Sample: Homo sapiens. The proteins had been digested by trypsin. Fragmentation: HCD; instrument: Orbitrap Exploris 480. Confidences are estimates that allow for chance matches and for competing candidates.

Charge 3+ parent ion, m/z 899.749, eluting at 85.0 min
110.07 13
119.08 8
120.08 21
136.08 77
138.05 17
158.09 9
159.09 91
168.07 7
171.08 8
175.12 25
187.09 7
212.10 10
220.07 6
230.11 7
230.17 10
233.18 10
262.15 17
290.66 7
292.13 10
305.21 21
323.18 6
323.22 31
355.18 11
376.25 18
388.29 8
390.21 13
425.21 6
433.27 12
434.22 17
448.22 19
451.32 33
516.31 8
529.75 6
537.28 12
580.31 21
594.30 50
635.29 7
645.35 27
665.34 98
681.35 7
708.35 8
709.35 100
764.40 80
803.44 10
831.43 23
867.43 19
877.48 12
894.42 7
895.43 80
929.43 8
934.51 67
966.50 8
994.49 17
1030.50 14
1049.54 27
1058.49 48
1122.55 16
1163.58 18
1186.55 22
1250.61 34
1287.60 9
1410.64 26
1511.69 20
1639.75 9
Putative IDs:
1) (+304.21)-AGM(+15.99)EWYQTC(+57.02)SNN(+0.98)GLVAGFQSR (high)
Mods: a TMTpro tag on the N-terminus, oxidation on M3, carbamidomethylation on C9 and deamidation on N12; Formula: C109[13C]7H174N30[15N]2O38S2; Bond coverage: 20 of 20; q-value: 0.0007; Protein: Dermatopontin (DPT, Q07507); Protein positions: 98-118; Protein's organism: Homo sapiens; Precursor neutral mass: 2696.225 Da; Order not shown by the fragments: none
Fragment ions: b4 at 709.35, y6 at 665.34, imm. W at 159.09, b5 at 895.43, y7 at 764.40, imm. Y at 136.08, y9 at 934.51, y5 at 594.30, b6 at 1058.49, y12 at 1250.61, y10 at 1049.54, b4-CH4SO at 645.35, y13 at 1410.64, y1 at 175.12, b5-CH4SO at 831.43, b7 at 1186.55, b3 at 580.31, imm. F at 120.08, tag ion at 305.21, y14 at 1511.69, a5 at 867.43, y11 at 1163.58, b1 at 376.25, y2 at 262.15, b6-CH4SO at 994.49, b7-CH4SO at 1122.55, a6 at 1030.50, y3 at 390.21, y4 at 537.28, y8 at 877.48, b2 at 433.27, internal QT-H2O at 212.10, internal YQ at 292.13, b8 at 1287.60, y15 at 1639.75, y1-NH3 at 158.09, b3-CH4SO at 516.31, internal QT at 230.11, a4 at 681.35